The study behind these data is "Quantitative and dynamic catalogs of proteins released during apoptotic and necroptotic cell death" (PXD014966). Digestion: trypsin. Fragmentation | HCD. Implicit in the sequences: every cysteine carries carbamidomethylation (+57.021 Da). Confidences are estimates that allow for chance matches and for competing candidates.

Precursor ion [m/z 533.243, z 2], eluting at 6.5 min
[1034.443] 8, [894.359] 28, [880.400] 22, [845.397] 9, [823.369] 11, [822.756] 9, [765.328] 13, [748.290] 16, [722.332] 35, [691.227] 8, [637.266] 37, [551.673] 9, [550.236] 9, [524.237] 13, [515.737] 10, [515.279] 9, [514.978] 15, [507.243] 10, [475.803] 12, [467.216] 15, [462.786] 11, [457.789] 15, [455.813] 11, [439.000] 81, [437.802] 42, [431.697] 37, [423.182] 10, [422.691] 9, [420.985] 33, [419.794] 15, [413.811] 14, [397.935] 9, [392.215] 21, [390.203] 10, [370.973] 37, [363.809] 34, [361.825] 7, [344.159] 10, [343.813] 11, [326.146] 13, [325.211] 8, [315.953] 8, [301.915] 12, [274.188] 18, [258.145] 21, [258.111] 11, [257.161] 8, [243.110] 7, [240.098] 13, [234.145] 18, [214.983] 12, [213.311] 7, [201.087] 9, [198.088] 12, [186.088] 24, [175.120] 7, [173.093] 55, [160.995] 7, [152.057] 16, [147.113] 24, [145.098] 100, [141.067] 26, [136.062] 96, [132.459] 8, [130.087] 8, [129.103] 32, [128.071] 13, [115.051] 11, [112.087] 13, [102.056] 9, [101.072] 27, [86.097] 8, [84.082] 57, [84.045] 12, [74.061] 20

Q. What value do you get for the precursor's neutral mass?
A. Neutral mass = 2 × (m/z − 1.00728) = 1064.471 Da.

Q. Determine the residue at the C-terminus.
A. Lysine (K)

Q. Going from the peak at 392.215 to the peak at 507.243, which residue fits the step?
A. Gap of 115.028 observed, consistent with residue mass 115.027 for aspartate (D).

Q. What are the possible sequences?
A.
1. GGAGTSQDGTSK (99%)

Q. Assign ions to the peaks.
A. 74.06 (imm(T)), 84.05 (imm(Q-NH3)), 84.08 (imm(K-NH3)), 101.07 (imm(Q)), 115.05 (b2+), 129.10 (y1-H2O+), 130.09 (y1-NH3+), 147.11 (y1+), 186.09 (b3+), 234.15 (y2+), 243.11 (b4+), 326.15 (b5-H2O+), 344.16 (b5+), 392.22 (y4+), 431.70 (y9-H2O++), 467.22 (y10-H2O++), 507.24 (y5+), 524.24 (precursor-H2O++), 722.33 (y7+), 880.40 (y9+)

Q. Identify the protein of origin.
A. Nuclear RNA export factor 1 (NXF1, Q9UBU9), residues 106 to 117.

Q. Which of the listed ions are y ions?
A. y1, y2, y4, y5, y7 and y9.

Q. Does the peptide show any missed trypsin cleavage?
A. There are none.